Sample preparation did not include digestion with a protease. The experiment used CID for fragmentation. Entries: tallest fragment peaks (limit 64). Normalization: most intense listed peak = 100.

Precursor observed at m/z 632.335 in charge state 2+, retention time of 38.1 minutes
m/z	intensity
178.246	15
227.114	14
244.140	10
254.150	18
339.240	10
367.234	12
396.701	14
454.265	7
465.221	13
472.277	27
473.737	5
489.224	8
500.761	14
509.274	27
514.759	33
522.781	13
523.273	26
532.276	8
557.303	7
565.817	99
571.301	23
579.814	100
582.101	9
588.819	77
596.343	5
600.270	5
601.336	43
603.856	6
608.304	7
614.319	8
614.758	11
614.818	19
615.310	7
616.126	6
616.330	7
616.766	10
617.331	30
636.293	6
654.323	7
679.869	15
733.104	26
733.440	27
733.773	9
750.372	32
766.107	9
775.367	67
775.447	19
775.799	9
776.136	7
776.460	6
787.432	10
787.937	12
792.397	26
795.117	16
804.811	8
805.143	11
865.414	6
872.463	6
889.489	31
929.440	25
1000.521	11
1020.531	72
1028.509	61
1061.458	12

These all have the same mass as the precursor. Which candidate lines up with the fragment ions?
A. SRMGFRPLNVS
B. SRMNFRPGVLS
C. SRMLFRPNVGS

Answer: B, SRMNFRPGVLS. Matched b and y ions stand at 5 for A, 13 for B and 5 for C.

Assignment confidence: 99%
Labelled peaks: 227.114 -> b2-NH3 | 244.140 -> b2 | 254.150 -> int PGV | 367.234 -> int PGVL | 396.701 -> b6(2+) | 454.265 -> y5-H2O | 465.221 -> b8-NH3(2+) | 472.277 -> y5 | 473.737 -> b8(2+) | 489.224 -> b4 | 514.759 -> b9-NH3(2+) | 523.273 -> b9(2+) | 571.301 -> b10-NH3(2+) | 579.814 -> b10(2+) | 588.819 -> y10(2+) | 636.293 -> b5 | 775.367 -> b6-NH3 | 775.447 -> y7 | 792.397 -> b6 | 872.463 -> y8-NH3 | 889.489 -> y8 | 929.440 -> b8-NH3 | 1020.531 -> y9 | 1028.509 -> b9-NH3